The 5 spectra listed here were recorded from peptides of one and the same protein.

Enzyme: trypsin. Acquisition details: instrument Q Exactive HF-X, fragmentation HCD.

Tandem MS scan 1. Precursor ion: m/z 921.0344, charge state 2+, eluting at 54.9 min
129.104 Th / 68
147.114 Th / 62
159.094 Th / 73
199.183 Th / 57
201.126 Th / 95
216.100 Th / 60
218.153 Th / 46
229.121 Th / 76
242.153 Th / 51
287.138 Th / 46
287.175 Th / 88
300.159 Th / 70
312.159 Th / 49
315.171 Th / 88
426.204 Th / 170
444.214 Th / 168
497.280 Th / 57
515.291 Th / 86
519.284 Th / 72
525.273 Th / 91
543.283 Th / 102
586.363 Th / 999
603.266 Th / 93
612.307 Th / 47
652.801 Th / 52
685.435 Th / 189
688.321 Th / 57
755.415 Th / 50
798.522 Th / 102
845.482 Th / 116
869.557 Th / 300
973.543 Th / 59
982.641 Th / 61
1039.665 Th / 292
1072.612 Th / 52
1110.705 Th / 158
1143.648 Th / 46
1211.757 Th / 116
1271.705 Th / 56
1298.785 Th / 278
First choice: EVTGGVSTAGIALVPTGLAK
Probability correct: 99%
Fragment ions: 147.114 = y1, 218.153 = y2, 586.363 = y6, 685.435 = y7, 798.522 = y8, 869.557 = y9, 982.641 = y10, 1039.665 = y11, 1110.705 = y12, 1211.757 = y13, 1298.785 = y14, 229.121 = b2, 444.214 = b5, 543.283 = b6, 129.104 = y1-H2O, 312.159 = b3-H2O, 426.204 = b5-H2O, 525.273 = b6-H2O, 612.307 = b7-H2O, 201.126 = a2, 515.291 = a6, 216.100 = internal TGG, 242.153 = internal AGI, 315.171 = internal VTGG

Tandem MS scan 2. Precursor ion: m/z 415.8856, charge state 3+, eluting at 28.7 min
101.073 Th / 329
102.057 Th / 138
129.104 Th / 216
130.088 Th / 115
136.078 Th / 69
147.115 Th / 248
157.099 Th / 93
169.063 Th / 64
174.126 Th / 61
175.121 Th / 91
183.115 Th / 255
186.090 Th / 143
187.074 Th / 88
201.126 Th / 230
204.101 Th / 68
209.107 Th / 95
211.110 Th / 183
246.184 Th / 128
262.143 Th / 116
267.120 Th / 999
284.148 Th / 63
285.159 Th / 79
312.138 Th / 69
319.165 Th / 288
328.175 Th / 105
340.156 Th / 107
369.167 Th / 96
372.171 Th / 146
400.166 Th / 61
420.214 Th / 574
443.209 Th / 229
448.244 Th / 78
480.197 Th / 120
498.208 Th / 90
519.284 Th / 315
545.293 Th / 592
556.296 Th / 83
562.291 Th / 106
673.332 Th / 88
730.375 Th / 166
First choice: AHYALQNSDVK
Probability correct: 99%
Fragment ions: 147.115 = y1, 246.184 = y2, 448.244 = y4, 562.291 = y5, 209.107 = b2, 372.171 = b3, 443.209 = b4, 556.296 = b5, 129.104 = y1-H2O, 130.088 = y1-NH3, 101.073 = Imm-Q, 136.078 = Imm-Y

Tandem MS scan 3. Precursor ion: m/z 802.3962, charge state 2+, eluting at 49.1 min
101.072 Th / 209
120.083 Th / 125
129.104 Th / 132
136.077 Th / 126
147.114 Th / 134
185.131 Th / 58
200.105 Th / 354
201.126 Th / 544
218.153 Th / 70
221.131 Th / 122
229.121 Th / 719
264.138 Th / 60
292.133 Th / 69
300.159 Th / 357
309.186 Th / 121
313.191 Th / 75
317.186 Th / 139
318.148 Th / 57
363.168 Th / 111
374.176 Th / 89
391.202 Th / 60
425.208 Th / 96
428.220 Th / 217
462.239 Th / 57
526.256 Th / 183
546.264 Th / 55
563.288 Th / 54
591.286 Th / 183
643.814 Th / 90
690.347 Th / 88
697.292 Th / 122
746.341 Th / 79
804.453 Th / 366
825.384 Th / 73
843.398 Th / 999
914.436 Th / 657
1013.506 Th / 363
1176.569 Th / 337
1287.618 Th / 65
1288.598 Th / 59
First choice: DLAQYVAPGYTYDK
Probability correct: 99%
Fragment ions: 147.114 = y1, 425.208 = y3, 526.256 = y4, 746.341 = y6, 843.398 = y7, 914.436 = y8, 1013.506 = y9, 1176.569 = y10, 229.121 = b2, 300.159 = b3, 428.220 = b4, 591.286 = b5, 690.347 = b6, 129.104 = y1-H2O, 825.384 = y7-H2O, 643.814 = y11-H2O 2+, 201.126 = a2, 563.288 = a5, 185.131 = internal LA, 200.105 = internal AQ, 264.138 = internal QY-CO, 292.133 = internal QY, 313.191 = internal LAQ, 318.148 = internal PGY, 363.168 = internal AQY, 391.202 = internal QYV, 462.239 = internal AQYV, 697.292 = internal PGYTYD, 101.072 = Imm-Q, 136.077 = Imm-Y

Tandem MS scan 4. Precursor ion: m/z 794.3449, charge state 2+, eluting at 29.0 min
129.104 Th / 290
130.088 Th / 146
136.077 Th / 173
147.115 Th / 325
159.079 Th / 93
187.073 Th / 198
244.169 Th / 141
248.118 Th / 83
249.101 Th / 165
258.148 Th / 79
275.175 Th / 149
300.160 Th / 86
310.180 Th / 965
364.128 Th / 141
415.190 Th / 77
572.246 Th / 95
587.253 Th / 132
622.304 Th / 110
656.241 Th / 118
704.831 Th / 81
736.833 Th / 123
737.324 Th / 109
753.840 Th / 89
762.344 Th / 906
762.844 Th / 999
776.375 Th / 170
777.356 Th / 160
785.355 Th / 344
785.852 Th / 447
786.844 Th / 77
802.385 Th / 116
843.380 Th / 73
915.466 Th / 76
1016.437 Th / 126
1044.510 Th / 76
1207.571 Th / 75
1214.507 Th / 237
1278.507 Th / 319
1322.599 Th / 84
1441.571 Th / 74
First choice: DALDQSDRDM[Oxidation]DYK
Probability correct: 99%
Fragment ions: 147.115 = y1, 310.180 = y2, 572.246 = y4, 843.380 = y6, 587.253 = y9 2+, 736.833 = y12 2+, 187.073 = b2, 300.160 = b3, 415.190 = b4, 1016.437 = b9, 1278.507 = b11, 1441.571 = b12, 129.104 = y1-H2O, 130.088 = y1-NH3, 704.831 = y12-CH4SO 2+, 1214.507 = b11-CH4SO, 159.079 = a2, 762.344 = parent-CH4SO 2+, 136.077 = Imm-Y, 762.844 = parent-CH4SO 2+ 13C
Probable second peptide in the scan: QHDYEINTNDNPK (2+, m/z 794.37): 244.169 = y2, 915.466 = y8, 1044.510 = y9, 1207.571 = y10, 1322.599 = y11

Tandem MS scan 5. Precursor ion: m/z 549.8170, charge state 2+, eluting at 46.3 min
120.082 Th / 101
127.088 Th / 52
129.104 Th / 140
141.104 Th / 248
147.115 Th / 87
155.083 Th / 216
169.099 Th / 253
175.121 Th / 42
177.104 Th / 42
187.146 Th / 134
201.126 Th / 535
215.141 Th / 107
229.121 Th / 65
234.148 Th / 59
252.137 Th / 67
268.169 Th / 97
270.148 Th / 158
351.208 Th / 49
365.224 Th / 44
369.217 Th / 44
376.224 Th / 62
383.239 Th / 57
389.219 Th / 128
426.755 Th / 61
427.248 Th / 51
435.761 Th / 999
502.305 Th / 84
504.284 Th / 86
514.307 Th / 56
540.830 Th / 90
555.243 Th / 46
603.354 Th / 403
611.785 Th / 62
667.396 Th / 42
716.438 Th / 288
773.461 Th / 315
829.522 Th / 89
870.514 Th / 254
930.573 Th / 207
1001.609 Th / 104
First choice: DLPGLTINQK
Probability correct: 99%
Fragment ions: 147.115 = y1, 389.219 = y3, 502.305 = y4, 603.354 = y5, 716.438 = y6, 773.461 = y7, 870.514 = y8, 435.761 = y8 2+, 229.121 = b2, 129.104 = y1-H2O, 426.755 = y8-H2O 2+, 427.248 = y8-NH3 2+, 201.126 = a2, 127.088 = internal PG-CO, 155.083 = internal PG, 187.146 = internal LT-CO, 215.141 = internal LT, 268.169 = internal LPG, 369.217 = internal PGLT

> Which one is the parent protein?
Peptide ABC transporter substrate-binding protein (KIJ07_01285, A0ABS7V110, Leuconostoc gelidum).

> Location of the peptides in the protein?
EVTGGVSTAGIALVPTGLAK (327-346), DLAQYVAPGYTYDK (352-365), DLPGLTINQK (411-420), DALDQSDRDMDYK (484-496), AHYALQNSDVK (515-525).

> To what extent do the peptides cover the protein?
Out of 544 residues, 68; that is 12%.